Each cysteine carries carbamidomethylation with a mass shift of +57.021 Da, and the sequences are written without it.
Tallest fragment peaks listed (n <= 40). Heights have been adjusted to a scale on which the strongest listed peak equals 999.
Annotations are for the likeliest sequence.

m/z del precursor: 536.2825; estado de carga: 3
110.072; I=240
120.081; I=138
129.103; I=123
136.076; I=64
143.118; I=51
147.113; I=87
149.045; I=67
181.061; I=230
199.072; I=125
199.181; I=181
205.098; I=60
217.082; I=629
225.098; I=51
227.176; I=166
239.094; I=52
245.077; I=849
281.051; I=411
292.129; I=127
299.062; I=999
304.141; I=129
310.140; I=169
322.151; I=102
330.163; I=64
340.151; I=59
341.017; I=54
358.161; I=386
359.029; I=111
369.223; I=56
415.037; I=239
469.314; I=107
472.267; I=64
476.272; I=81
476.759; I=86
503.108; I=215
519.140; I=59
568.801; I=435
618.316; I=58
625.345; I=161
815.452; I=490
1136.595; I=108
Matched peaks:
147.113 y1
476.272 y4
815.452 y7
476.759 y8++
1136.595 y10
568.801 y10++
625.345 y11++
245.077 b2
358.161 b3
129.103 y1-H2O
340.151 b3-H2O
217.082 a2
330.163 a3
199.181 LL-CO internal
225.098 SH internal
227.176 LL internal
304.141 PSH-H2O internal
322.151 PSH internal
110.072 imm(H)
Rank 1: N(deam)ELLPSHPLELSEK
Reliability: 0.99
Other contenders: none found
Matched intensity: 56%; From protein: Proteasome maturation protein (POMP, Q9Y244); Location: 40-53

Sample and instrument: Species of origin: Homo sapiens. Enzyme: trypsin. Peptides were fragmented with HCD.